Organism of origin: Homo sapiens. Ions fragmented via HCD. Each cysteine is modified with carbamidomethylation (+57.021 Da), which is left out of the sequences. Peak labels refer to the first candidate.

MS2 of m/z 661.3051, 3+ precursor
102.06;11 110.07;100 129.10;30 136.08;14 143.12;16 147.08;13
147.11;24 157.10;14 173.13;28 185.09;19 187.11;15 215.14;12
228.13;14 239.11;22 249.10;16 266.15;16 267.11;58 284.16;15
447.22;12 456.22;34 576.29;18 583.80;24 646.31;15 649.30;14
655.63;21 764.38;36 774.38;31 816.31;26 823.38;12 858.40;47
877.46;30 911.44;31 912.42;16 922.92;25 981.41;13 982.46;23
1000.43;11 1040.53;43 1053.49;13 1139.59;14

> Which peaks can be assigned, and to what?
147.08 = y1; 266.15 = y4(2+); 646.31 = y5; 774.38 = y6; 911.44 = y7; 456.22 = y7(2+); 982.46 = y8; 1053.49 = y9; 583.80 = y10(2+); 858.40 = y15(2+); 922.92 = y16(2+); 267.11 = b2; 816.31 = b7; 1000.43 = b9; 447.22 = y7-H2O(2+); 249.10 = b2-H2O; 239.11 = a2; 655.63 = precursor-NH3(3+); 102.06 = imm E; 110.07 = imm H

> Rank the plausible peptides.
HEAFESDLAAHQDRVEQ
Est. probability: 99%

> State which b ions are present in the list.
b2, b7 and b9.

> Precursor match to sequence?
Calculated m/z 661.3048 implies an error of +0.4 ppm.

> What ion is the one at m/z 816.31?
Ion b7 is the peak at m/z 816.31: the first 7 residues (HEAFESD), charge 1+.